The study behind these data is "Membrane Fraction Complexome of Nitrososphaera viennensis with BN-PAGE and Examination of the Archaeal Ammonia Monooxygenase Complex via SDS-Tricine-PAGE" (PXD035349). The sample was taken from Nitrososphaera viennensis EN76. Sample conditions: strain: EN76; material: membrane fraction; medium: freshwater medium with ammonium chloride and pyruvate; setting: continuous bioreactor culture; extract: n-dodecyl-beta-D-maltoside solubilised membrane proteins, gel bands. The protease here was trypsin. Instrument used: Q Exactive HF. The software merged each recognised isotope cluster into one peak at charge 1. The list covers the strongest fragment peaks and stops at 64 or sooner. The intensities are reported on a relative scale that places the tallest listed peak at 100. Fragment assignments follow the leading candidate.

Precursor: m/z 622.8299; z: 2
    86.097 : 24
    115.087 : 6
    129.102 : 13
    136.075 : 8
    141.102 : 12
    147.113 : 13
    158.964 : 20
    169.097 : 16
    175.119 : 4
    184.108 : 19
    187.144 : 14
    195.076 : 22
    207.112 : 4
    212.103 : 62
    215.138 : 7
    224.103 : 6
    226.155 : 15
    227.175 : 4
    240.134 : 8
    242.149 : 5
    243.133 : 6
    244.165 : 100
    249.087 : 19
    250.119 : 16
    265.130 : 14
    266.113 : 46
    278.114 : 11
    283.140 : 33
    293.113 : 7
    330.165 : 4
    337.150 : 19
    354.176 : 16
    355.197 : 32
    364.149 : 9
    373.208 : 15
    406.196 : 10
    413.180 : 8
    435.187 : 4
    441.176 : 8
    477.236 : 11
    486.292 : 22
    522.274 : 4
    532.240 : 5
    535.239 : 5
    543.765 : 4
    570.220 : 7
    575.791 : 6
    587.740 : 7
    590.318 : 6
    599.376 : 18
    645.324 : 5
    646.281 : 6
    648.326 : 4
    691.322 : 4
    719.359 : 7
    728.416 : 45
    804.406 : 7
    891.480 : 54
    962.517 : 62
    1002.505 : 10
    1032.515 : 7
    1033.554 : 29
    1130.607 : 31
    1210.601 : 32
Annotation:
y1+ +K	147.113
y2+ +P	244.165
y3+ +E	373.208
y4+ +L	486.292
y5+ +I	599.376
y6+ +E	728.416
y7+ +Y	891.480
y8+ +A	962.517
y9+ +A	1033.554
y10+ +P	1130.607
b2+ +NP	212.103
b3+ +A	283.140
b4+ +A	354.176
b6+ +YE	646.281
y1-H2O+	129.102
y2-H2O+	226.155
y3-H2O+	355.197
b2-NH3+	195.076
b3-H2O+	265.130
b3-NH3+	266.113
b4-NH3+	337.150
a2+	184.108
internal PA-CO	141.102
internal PA	169.097
internal EI-CO	215.138
internal IL	227.175
internal PAA	240.134
internal EI	243.133
internal YE	293.113
internal AYE	364.149
internal YEI	406.196
internal AAYE	435.187
internal AYEI	477.236
internal PAAYE	532.240
internal PAAYEI	645.324
Imm-L/I	86.097
Imm-Y	136.075
Putative peptide: NPAAYEILEPK
Certainty: very high, 99%
Elemental formula: C57H89N13O18
Calculated mass: 1243.6449 Da
Mass error: +0.3 ppm
Matched intensity: 78%
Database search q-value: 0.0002
Protein match: (R)-citramalate synthase (cimA, A0A060HCK4)
Protein positions: 323-333
Neutral mass: 1243.645 Da
Order not shown by the fragments: none